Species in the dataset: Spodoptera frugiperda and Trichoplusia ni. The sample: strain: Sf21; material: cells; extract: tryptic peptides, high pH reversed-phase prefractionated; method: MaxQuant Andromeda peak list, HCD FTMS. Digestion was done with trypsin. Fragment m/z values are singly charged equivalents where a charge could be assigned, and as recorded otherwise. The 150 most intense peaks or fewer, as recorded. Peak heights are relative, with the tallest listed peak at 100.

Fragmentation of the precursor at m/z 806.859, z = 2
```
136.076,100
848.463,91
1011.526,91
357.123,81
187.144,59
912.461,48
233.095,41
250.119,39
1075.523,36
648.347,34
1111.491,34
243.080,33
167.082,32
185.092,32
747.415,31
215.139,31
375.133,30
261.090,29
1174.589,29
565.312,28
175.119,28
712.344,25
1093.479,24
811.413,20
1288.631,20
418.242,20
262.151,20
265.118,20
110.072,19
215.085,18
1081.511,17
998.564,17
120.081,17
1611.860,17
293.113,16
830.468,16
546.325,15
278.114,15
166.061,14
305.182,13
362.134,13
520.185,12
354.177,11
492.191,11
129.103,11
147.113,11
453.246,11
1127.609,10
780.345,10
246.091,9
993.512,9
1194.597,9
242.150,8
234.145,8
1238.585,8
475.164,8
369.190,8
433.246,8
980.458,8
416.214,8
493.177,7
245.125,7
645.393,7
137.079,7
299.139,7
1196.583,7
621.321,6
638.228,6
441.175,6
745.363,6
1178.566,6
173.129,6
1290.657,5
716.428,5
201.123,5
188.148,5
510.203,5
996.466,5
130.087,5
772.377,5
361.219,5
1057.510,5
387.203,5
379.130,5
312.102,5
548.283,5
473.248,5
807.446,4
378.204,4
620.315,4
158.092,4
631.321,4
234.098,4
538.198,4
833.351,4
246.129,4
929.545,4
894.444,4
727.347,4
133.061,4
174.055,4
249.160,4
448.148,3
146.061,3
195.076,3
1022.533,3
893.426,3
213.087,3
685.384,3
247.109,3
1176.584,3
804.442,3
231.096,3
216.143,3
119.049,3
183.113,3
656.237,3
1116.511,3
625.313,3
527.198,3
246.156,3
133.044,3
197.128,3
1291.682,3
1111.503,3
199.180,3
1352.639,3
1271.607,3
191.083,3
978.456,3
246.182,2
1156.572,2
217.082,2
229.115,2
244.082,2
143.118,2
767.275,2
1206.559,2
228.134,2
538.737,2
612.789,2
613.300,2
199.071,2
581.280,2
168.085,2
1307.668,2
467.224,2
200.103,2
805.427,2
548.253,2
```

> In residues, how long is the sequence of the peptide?
It contains 13 residues.

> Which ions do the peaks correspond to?
imm Y (136.076), y8-CH4SO (848.463), y9-CH4SO (1011.526), b3-H2O (357.123), y8 (912.461), a2 (233.095), y9 (1075.523), y6-CH4SO (648.347), b2-H2O (243.080), y7-CH4SO (747.415), b3 (375.133), b2 (261.090), y10-CH4SO (1174.589), y5 (565.312), y1 (175.119), y6 (712.344), y7 (811.413), y11-CH4SO (1288.631), y4 (418.242), y2 (262.151), imm F (120.081), b4-H2O (520.185), y10 (1238.585), y2-NH3 (245.125), imm Y isotope (137.079), internal-NYY (441.175), a4 (510.203), y3 (361.219), y9-H2O (1057.510), y5-NH3 (548.283), y1-NH3 (158.092), a2 isotope (234.098), b4 (538.198), y8-H2O (894.444), y11 (1352.639), b2-H2O isotope (244.082)

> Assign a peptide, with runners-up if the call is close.
1) EMNYYTVM[Oxidation]FGVSR (confidence 99%)